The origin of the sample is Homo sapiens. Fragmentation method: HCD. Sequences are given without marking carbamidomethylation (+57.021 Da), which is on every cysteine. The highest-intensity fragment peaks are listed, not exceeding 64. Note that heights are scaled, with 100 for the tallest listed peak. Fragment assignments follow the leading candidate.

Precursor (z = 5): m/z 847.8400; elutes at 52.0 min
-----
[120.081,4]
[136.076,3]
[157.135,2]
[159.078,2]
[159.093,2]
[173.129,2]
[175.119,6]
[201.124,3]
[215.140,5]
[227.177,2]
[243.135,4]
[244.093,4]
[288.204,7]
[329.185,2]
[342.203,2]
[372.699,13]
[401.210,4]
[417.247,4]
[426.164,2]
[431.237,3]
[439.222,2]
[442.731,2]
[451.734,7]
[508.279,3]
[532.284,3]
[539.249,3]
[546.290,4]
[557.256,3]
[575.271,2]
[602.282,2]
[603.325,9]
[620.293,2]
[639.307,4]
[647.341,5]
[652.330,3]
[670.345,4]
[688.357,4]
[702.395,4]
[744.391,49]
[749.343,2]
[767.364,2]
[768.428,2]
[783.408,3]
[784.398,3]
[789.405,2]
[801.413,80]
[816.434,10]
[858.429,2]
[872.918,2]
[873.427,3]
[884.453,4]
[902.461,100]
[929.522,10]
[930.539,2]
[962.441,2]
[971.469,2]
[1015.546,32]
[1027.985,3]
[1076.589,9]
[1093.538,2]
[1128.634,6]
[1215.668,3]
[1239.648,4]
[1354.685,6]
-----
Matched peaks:
- y8, 902.46
- y7, 801.41
- y6, 744.39
- y9, 1015.55
- y6++, 372.70
- y2, 288.20
- y8++, 451.73
- y1, 175.12
- y10, 1128.63
- LT internal, 215.14
- y5, 647.34
- y4, 546.29
- y7++, 401.21
- y8-H2O, 884.45
- EI internal, 243.14
- y3, 417.25
- SL internal, 201.12
- y7-H2O, 783.41
- y11, 1215.67
- y9++, 508.28
- ILD internal, 342.20
- SL-CO internal, 173.13
- TG internal, 159.08
- IL internal, 227.18
- y8-H2O++, 442.73
Candidate: (ac)-QIHMERVKVGPGLTLCAKGCAAILDTGTSLITGPTEEIR
How sure: 90%
Mods: acetylation on the N-terminus
Chemical formula: C181H308N52O58S3
Monoisotopic mass: 4234.1912 Da
Precursor error: -6.5 ppm
Intensity explained: 72%
Protein's organism: Homo sapiens
Neutral mass: 4234.164 Da